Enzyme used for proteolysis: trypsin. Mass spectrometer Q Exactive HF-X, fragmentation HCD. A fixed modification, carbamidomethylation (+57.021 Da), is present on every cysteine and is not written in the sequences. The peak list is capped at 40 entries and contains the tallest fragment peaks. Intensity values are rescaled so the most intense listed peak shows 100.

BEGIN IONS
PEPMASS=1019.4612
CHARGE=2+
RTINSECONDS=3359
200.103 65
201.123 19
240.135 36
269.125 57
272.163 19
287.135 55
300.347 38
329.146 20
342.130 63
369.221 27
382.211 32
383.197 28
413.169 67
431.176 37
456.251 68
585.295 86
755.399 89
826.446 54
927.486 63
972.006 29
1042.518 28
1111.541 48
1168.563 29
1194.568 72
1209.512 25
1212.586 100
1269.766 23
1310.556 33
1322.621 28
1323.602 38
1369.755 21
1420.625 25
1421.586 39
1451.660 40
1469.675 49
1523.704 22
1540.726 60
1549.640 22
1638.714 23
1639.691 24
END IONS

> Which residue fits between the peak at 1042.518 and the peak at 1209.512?
A residue mass of 166.998, that of serine (S) with phosphorylation, matches the observed gap of 166.994.

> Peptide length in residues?
Peptide length = 19 residues.

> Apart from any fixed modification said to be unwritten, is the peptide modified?
Yes. Modification entry: phosphorylation on S9 and a heavy SILAC label on R19.

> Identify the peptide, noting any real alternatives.
AQSLAEQTS[+79.9663]DTAGLESSTR[+6.0201] [confident]

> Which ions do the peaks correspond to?
1212.586 -> y12-H3PO4 | 755.399 -> y7 | 585.295 -> y5 | 456.251 -> y4 | 200.103 -> b2 | 927.486 -> y9 | 1540.726 -> y15-H3PO4 | 269.125 -> b3-H2O | 287.135 -> b3 | 826.446 -> y8 | 1469.675 -> y14-H3PO4 | 1111.541 -> y11-H3PO4 | 1421.586 -> y13-NH3 | 1310.556 -> y12 | 382.211 -> b4-H2O | 383.197 -> b4-NH3 | 1042.518 -> y10 | 369.221 -> y3 | 1420.625 -> y13-H2O | 1209.512 -> y11 | 1638.714 -> y15 | 1549.640 -> y14-H2O | 329.146 -> AEQ internal | 272.163 -> SLA internal | 201.123 -> SL internal

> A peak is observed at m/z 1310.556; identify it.
That peak, m/z 1310.556, is y12: the last 12 residues (TSDTAGLESSTR), charge 1+.

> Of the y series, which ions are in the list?
y3, y4, y5, y7, y8, y9, y10, y11, y12 and y15.